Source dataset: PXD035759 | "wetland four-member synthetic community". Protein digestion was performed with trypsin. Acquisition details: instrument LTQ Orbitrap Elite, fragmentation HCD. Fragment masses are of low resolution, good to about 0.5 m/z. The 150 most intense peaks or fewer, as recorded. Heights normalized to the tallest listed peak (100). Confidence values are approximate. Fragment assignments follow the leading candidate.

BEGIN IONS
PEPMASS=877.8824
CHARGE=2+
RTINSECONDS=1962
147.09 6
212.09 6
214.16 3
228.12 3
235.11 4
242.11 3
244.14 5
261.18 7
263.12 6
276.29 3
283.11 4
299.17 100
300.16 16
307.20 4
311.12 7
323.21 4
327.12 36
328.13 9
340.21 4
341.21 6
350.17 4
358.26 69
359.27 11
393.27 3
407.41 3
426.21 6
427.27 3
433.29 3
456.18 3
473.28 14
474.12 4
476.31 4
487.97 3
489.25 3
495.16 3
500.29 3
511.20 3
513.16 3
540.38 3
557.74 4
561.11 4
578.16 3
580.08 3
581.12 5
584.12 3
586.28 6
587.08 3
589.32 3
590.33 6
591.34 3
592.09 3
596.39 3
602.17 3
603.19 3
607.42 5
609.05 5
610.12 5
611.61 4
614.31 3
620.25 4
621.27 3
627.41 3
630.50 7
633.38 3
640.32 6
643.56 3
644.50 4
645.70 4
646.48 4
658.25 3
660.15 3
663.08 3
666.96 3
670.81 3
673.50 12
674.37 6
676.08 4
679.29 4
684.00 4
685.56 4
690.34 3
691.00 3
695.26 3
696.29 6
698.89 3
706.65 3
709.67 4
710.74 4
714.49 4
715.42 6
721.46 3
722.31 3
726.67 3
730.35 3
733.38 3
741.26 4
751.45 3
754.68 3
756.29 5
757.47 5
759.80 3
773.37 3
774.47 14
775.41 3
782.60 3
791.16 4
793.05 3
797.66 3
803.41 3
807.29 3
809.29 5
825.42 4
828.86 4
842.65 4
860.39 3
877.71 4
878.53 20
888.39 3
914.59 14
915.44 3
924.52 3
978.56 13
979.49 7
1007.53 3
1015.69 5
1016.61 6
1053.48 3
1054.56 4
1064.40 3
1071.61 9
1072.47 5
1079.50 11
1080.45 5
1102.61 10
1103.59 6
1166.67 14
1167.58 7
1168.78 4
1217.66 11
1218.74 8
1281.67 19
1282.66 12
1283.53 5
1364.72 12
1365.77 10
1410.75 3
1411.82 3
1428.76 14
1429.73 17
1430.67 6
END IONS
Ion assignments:
- y2 +NK, 261.18
- y3 +P, 358.26
- y4 +D, 473.28
- y6 +SL, 673.50
- y7 +T, 774.47
- y9 +GM[+15.9949], 978.56
- y10 +T, 1079.50
- y11 +S, 1166.67
- y12 +D, 1281.67
- y13 +F, 1428.76
- b2 +YY, 327.12
- b4 +FD, 589.32
- b11, 1282.66
- y7-NH3, 757.47
- y13-H2O, 1410.75
- b5-H2O, 658.25
- a2, 299.17
- y3 iso1, 359.27
- y4 iso1, 474.12
- y6 iso1, 674.37
- y7 iso1, 775.41
- y9 iso1, 979.49
- y10 iso1, 1080.45
- y11 iso1, 1167.58
- b11 iso1, 1283.53
Matches: {"YYFDSTGM[+15.9949]TSLDPNK": "near certain, 99%"}
Mass error: -0.2 ppm
Explained intensity: 41%
Protein match: Glucanase (cel9P, Q0PRM9)
Neutral mass: 1753.750 Da
Residues the ladder does not order: G7-M8, S10-L11, N14-K15